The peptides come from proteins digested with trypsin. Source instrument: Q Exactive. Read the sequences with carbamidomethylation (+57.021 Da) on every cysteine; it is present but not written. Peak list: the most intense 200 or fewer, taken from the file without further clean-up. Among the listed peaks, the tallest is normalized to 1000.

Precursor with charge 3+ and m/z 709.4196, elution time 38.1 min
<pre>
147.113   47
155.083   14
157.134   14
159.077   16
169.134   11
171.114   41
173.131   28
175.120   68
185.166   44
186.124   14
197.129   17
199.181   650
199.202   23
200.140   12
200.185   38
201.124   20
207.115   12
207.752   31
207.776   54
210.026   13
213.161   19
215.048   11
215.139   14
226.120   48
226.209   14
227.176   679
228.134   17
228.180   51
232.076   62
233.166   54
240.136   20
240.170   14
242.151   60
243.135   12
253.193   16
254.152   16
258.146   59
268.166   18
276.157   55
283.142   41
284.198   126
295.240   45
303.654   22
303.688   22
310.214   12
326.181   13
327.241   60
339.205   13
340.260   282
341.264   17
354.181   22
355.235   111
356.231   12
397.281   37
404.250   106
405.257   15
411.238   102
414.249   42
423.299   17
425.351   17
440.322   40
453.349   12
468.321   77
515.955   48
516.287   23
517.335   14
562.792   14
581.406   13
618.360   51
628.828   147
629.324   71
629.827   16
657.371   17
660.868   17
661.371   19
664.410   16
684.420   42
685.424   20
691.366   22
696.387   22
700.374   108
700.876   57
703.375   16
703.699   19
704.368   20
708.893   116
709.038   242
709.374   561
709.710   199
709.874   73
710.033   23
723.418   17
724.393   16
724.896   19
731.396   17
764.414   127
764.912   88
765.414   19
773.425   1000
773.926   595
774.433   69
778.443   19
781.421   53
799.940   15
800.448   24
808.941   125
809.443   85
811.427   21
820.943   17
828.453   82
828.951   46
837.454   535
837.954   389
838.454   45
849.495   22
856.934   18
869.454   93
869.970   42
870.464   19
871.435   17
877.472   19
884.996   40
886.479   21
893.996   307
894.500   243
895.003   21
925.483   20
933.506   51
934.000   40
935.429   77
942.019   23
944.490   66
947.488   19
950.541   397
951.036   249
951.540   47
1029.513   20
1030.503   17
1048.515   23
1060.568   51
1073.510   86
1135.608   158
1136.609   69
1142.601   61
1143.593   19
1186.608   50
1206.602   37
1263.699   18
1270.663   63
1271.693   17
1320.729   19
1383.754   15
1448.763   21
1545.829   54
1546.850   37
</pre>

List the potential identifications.
LILLGAPGAGKGTQANFIKEK
Probability correct: 0.99

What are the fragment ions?
147.11 y1
155.08 internal-PG
159.08 internal-GT
171.11 internal-LG
186.12 internal-GK
199.18 a2
200.19 a2 iso1
226.12 internal-GAP
227.18 b2
228.18 b2 iso1
242.15 internal-LGA
258.15 y2-H2O
276.16 y2
283.14 internal-GAPG
284.20 internal-LLG
339.21 internal-LGAP
340.26 b3
341.26 b3 iso1
355.24 internal-LLGA
397.28 internal-ILLG
404.25 y3
405.26 y3 iso1
411.24 internal-PGAGK
425.35 a4
453.35 b4
517.34 y4
581.41 b6
660.87 y12^2
661.37 y12^2 iso1
664.41 y5
696.39 y13^2
723.42 b16-NH3^2
724.90 y14^2
764.41 y15-H2O^2
764.91 y15-H2O^2 iso1
765.41 y15-H2O^2 iso2
773.43 y15^2
773.93 y15^2 iso1
774.43 y15^2 iso2
778.44 y6
799.94 y16-H2O^2
800.45 y16-H2O^2 iso1
808.94 y16^2
809.44 y16^2 iso1
828.45 y17-H2O^2
828.95 y17-H2O^2 iso1
837.45 y17^2
837.95 y17^2 iso1
838.45 y17^2 iso2
849.50 y7
885.00 y18-H2O^2
894.00 y18^2
894.50 y18^2 iso1
895.00 y18^2 iso2
942.02 y19-NH3^2
950.54 y19^2
951.04 y19^2 iso1
951.54 y19^2 iso2
1060.57 y9-H2O
1135.61 y10
1136.61 y10 iso1
1263.70 y11
1320.73 y12
1545.83 y15

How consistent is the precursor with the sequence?
The m/z calculates to 709.4159, so the error is +5.2 ppm.

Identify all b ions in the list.
b2, b3, b4 and b6.

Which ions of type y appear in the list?
y1, y2, y3, y4, y5, y6, y7, y10, y11, y12, y13, y14, y15, y16, y17, y18 and y19.